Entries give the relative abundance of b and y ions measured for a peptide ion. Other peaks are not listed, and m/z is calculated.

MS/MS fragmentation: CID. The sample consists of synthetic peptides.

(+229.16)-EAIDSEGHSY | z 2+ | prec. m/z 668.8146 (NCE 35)
269.113 2 y2
359.213 3 b1
406.172 4 y3
430.250 3 b2
463.194 5 y4
534.762 67 b8++
543.334 8 b3
578.278 100 b9++
592.236 1 y5
658.361 19 b4
679.268 9 y6
745.393 5 b5
794.295 2 y7
874.436 28 b6
931.457 52 b7
978.416 2 y9
1068.516 5 b8

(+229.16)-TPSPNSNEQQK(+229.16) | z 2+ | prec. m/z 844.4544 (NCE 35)
331.218 34 b1
376.276 11 y1
428.271 2 b2
481.759 3 y6++
504.334 6 y2
515.303 3 b3
538.780 2 y7++
587.307 35 y8++
630.823 3 y9++
632.393 17 y3
679.349 42 y10++
726.398 8 b5
761.435 10 y4
813.430 9 b6
875.478 5 y5
927.473 2 b7
962.510 9 y6
1056.516 20 b8
1076.553 2 y7
1173.606 38 y8
1184.574 10 b9
1260.638 10 y9
1312.633 6 b10
1357.691 100 y10

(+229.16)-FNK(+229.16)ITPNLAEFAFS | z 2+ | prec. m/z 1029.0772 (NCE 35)
637.387 10 b7++
693.929 21 b8++
729.448 30 b9++
784.388 1 y7
793.969 100 b10++
848.539 4 b3
867.503 94 b11++
903.022 100 b12++
961.624 15 b4
976.556 59 b13++
995.483 7 y9
1062.671 20 b5
1096.531 2 y10
1273.767 2 b7
1386.851 4 b8
1457.888 4 b9
1586.931 3 b10

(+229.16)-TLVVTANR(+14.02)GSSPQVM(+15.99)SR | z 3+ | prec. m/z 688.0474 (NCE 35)
262.151 4 y2
331.218 10 b1
367.187 2 y6++
409.186 4 y3
444.302 16 b2
482.729 1 y9++
508.255 3 y4
543.370 28 b3
549.845 29 b8++
567.788 5 y10++
578.356 8 b9++
621.872 13 b10++
624.809 3 y11++
636.313 6 y5
642.439 44 b4
665.388 18 b11++
710.852 5 y13++
733.366 14 y6
743.486 14 b5
760.386 19 y14++
777.944 100 b13++
809.920 22 y15++
814.524 25 b6
820.398 9 y7
827.478 28 b14++
866.462 26 y16++
900.996 37 b15++
907.430 9 y8
928.567 19 b7
944.512 11 b16++
964.452 26 y9
1329.769 2 b11

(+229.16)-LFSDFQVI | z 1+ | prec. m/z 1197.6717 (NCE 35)
343.254 1 b1
490.323 7 b2
577.355 5 b3
692.382 62 b4
839.450 24 b5
967.509 88 b6
1066.577 100 b7

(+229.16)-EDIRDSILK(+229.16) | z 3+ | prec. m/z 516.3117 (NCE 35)
376.276 2 y1
429.730 4 b5++
473.246 1 b6++
474.240 40 b2
489.360 3 y2
537.348 100 y7++
689.476 2 y4
804.503 1 y5

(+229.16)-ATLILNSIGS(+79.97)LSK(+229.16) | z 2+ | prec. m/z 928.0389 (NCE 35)
301.207 12 b1
376.276 56 y1
402.255 22 b2
457.251 2 y6++
463.308 37 y2
515.339 58 b3
576.392 58 y3
614.331 5 y9++
628.423 100 b4
670.873 4 y10++
727.415 5 y11++
741.507 100 b5
743.390 19 y4
777.939 4 y12++
800.412 40 y5
855.550 83 b6
913.496 14 y6
942.582 37 b7
1000.528 22 y7
1055.666 58 b8
1112.688 39 b9
1114.571 26 y8
1227.655 33 y9
1279.686 3 b10
1340.739 14 y10
1392.770 2 b11
1453.823 5 y11
1479.802 10 b12
1554.870 7 y12

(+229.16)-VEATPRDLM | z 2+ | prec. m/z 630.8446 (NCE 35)
263.142 1 y2
329.239 16 b1
442.264 16 b6++
458.281 32 b2
466.729 1 y8++
499.777 100 b7++
529.318 21 b3
534.270 4 y4
556.319 34 b8++
727.419 1 b5
732.371 7 y6
803.408 31 y7
932.451 33 y8

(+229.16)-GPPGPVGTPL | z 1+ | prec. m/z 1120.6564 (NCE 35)
384.244 2 b2
538.319 12 b4
583.345 2 y6
635.371 2 b5
640.366 4 y7
734.440 27 b6
737.419 9 y8
791.461 21 b7
834.472 100 y9
892.509 96 b8
989.562 2 b9

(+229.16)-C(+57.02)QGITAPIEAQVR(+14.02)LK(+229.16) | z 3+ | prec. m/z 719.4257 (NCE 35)
376.276 56 y1
379.776 5 y4++
390.201 23 b1
489.360 43 y2
518.259 16 b2
543.845 6 y7++
575.281 25 b3
648.914 40 y9++
659.477 10 y3
684.432 40 y10++
688.365 70 b4
734.956 30 y11++
758.545 6 y4
789.413 31 b5
791.498 20 y12++
820.009 57 y13++
834.459 23 b13++
860.450 100 b6
884.038 19 y14++
886.604 9 y5
891.001 12 b14++
957.503 12 b7
1070.587 14 b8
1086.683 7 y7
1199.767 38 y8
1270.666 6 b10
1296.820 25 y9
1367.857 4 y10
1398.725 1 b11
1468.905 9 y11
1497.793 1 b12
1581.989 1 y12

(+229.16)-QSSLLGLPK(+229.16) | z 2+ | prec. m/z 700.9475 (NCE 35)
358.229 11 b1
376.276 7 y1
445.261 6 b2
473.328 100 y2
532.293 11 b3
586.413 8 y3
643.434 39 y4
645.377 25 b4
756.518 17 y5
758.461 33 b5
815.482 31 b6
869.602 7 y6
928.567 52 b7
956.634 7 y7
1025.619 1 b8
1043.666 15 y8